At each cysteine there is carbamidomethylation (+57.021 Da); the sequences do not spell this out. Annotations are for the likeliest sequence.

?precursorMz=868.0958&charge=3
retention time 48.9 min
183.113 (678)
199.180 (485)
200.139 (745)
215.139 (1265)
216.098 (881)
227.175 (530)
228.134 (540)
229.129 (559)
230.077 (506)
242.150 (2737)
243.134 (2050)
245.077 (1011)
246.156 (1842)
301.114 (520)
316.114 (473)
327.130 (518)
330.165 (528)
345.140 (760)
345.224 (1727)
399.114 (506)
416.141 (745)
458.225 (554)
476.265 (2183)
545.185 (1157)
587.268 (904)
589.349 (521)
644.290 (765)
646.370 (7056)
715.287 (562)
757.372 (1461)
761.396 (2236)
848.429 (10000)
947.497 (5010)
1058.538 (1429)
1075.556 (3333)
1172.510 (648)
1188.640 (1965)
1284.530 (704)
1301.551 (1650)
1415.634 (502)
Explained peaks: 246.156 y2, 345.224 y3, 476.265 y4, 589.349 y5, 646.370 y6, 761.396 y7, 848.429 y8, 947.497 y9, 1075.556 y10, 1188.640 y11, 243.134 b2, 330.165 b3, 458.225 b4, 587.268 b5, 644.290 b6, 757.372 b7, 1172.510 b11, 1301.551 b12, 229.129 y2-NH3, 1058.538 y10-NH3, 1284.530 b12-NH3, 215.139 a2, 199.180 internal-IL-CO, 200.139 internal-QV-CO, 216.098 internal-SQ, 227.175 internal-IL, 228.134 internal-QV, 230.077 internal-DN, 242.150 internal-LQ, 245.077 internal-DE, 301.114 internal-DNA, 316.114 internal-ADE, 327.130 internal-ESQ-H2O, 345.140 internal-ESQ, 416.141 internal-DNAD
Matches:
  IESQEGIDNADEILQVSDGLMVAR 0.99
Mods: none
Molecular formula: C108H180N30O42S
Calculated mass: 2601.2592 Da
Bonds covered: 18 of 23
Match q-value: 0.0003
Measured neutral mass: 2601.266 Da

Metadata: Proteolysis: trypsin. Acquisition: HCD on Q Exactive.